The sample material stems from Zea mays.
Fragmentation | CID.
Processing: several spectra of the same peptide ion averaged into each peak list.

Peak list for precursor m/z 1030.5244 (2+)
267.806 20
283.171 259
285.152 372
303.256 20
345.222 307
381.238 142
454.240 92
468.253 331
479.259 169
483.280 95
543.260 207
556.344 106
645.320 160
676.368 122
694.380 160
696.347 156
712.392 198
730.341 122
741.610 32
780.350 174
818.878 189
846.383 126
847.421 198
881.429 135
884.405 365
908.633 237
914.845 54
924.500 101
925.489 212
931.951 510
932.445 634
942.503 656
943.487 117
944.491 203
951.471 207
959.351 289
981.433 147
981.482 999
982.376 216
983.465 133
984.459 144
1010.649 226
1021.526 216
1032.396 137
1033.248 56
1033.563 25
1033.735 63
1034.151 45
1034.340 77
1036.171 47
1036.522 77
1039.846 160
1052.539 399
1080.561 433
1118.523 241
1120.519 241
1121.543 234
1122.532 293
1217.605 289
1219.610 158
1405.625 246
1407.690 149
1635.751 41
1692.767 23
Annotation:
* 285.152 = int(GIGG)
* 345.222 = y3
* 483.280 = b6
* 694.380 = b9-H2O
* 696.347 = y6
* 712.392 = b9
* 730.341 = y14-NH3^2+
* 780.350 = y7-NH3
* 846.383 = y17^2+
* 884.405 = y8
* 924.500 = b11-H2O
* 942.503 = b11
* 943.487 = b20^2+
* 981.482 = y9
* 1021.526 = precursor-H2O^2+
* 1118.523 = y10
* 1217.605 = y11
* 1405.625 = y13
Match: VVGIGGTAGMVHPSTGYMVAR (99%)
Modified residues: none | Backbone bonds with an ion: 11 of 20